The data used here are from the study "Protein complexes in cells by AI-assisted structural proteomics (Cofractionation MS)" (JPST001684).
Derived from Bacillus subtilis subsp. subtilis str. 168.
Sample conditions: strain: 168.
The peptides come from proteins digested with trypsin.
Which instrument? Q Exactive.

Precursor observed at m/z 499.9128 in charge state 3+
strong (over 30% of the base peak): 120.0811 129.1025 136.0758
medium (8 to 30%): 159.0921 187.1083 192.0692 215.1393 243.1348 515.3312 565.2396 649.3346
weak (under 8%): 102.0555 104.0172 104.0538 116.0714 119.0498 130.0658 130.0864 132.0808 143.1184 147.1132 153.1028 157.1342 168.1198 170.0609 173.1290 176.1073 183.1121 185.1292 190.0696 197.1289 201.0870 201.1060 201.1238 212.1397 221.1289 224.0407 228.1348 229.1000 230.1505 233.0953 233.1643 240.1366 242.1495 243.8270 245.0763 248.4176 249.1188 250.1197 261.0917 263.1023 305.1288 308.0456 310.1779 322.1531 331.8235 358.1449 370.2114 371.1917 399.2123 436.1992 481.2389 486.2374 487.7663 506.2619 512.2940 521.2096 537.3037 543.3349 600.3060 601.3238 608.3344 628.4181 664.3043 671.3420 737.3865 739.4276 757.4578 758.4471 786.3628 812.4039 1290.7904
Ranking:
1. QELQFDEAINYK | good, 95%
PTMs: none | Monoisotopic mass: 1496.7147 Da | Error: +1.2 ppm | Explained intensity: 42% | Backbone bonds with an ion: 6 of 11 | Protein: Putative NADP-dependent oxidoreductase YfmJ (yfmJ, O34812) | Residues: 188-199 | Species: Bacillus subtilis | Neutral mass: 1496.717 Da
Assignments:
147.1132,y1
310.1779,y2
537.3037,y4
608.3344,y5
737.3865,y6
371.1917,b3
129.1025,y1-H2O
130.0864,y1-NH3
481.2389,b4-H2O
102.0555,imm(E)
120.0811,imm(F)
136.0758,imm(Y)